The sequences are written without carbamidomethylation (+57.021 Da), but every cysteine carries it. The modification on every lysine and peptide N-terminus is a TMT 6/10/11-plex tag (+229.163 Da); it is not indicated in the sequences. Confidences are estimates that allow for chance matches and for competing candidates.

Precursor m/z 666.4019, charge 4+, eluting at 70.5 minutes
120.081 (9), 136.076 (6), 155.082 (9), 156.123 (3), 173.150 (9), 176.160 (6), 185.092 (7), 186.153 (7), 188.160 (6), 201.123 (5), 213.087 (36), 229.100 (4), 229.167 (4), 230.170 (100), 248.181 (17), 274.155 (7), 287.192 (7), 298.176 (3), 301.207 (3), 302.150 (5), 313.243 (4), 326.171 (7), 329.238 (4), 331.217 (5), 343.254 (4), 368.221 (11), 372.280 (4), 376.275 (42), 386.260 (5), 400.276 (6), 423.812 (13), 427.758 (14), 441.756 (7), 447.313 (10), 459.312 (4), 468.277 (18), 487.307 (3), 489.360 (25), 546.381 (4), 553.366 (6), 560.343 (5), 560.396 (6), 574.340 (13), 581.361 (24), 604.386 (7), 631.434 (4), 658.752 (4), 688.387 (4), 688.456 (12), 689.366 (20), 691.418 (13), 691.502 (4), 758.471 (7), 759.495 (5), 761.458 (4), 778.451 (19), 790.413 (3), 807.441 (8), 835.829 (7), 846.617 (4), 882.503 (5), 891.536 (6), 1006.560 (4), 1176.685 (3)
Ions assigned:
mz,ion
376.275,y(1) +K
489.360,y(2) +L
846.617,y(3) +K
423.812,y(3)++
758.471,y(9)++
658.752,y(11)+++ +TK
287.192,b(1) +G
400.276,b(2) +L
487.307,b(3) +S
574.340,b(4) +S
689.366,b(5) +D
790.413,b(6) +T
688.387,b(9)++ +KPM
372.280,a(2)
459.312,a(3)
230.170,cleaved tag
Rank 1: GLSSDTKPMVNLDKLK
Match confidence: good, 90%
Mods: only the fixed ones; Molecular formula: C107[13C]16H212N24[15N]4O33S; From protein: SAP domain-containing ribonucleoprotein (Sarnp, Q9D1J3); Organism: Mus musculus; Residues the ladder does not order: P8-M9, V10-D13

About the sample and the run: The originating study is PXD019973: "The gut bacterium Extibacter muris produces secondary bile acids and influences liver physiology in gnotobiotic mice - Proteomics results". Sample species: Mus musculus. Sample details: material: liver. Enzyme used for proteolysis: trypsin. Instrument of acquisition: Q Exactive HF.